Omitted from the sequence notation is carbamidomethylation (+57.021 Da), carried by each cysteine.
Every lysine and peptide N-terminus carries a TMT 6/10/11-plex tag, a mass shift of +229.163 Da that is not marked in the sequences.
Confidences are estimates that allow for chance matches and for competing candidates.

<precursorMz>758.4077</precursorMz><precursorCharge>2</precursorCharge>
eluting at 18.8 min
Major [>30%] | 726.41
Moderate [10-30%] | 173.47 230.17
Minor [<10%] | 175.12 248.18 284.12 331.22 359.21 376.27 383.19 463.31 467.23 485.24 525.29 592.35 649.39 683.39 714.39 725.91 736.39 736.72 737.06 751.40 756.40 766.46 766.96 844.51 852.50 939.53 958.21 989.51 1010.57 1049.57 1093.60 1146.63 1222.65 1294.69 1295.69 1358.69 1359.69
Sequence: EM[+15.9949]ASFIESK
Confidence in the match: 90%
Modified residues: oxidation on M2
Chemical formula: C61[13C]8H112N12[15N]2O21S
Share of listed intensity explained: 55%
Cleavages seen: 7 of 8
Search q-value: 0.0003
Protein: Putative GTP binding protein (CTHT_0012160, G0S131)
Position in protein: 232-240
Organism: Chaetomium thermophilum
Annotated peaks:
230.17,tag ion
331.22,a1
359.21,b1
376.27,y1
463.31,y2
592.35,y3
726.41,prec-64^2
852.50,y5
939.53,y6
989.51,b7-64
1010.57,y7
1093.60,y8-64

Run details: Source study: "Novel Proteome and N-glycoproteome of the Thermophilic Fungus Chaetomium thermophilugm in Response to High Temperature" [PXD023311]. The origin of the sample is Thermochaetoides thermophila. Conditions of this sample: strain: CGMCC 3.17990; material: mycelium; medium: CCM medium; time: 3 days growth; temperature: 30, 50 and 55 °C mixed in one TMT set; fraction: 18. Protease: trypsin. Fragmentation was carried out by HCD, with Q Exactive Plus as the instrument.